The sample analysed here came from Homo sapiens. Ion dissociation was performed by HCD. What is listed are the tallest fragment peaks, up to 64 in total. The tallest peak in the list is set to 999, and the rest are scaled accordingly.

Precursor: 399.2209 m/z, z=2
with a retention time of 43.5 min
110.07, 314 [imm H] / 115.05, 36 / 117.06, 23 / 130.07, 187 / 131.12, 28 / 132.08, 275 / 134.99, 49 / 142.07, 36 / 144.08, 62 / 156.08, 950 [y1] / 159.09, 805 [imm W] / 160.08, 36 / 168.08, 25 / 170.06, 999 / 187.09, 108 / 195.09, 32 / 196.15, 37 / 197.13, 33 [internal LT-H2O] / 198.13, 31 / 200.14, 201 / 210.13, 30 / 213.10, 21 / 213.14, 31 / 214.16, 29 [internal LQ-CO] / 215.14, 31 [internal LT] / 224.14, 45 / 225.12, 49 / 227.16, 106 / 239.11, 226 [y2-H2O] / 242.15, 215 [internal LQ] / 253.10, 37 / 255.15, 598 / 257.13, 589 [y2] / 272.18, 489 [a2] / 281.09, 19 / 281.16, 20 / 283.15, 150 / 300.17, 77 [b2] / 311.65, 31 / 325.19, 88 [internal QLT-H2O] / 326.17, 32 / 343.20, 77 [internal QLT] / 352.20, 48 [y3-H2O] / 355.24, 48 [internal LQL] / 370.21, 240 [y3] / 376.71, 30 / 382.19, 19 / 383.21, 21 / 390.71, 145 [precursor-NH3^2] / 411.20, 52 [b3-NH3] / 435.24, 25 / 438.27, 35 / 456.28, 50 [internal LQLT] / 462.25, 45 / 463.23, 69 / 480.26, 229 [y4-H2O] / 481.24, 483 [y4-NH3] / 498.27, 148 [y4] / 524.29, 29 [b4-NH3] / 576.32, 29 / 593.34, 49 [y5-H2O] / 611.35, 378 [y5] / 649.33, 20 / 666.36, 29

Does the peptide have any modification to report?
Nope.

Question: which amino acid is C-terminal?
The residue is histidine (H).

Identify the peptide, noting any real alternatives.
WLQLTH [99%]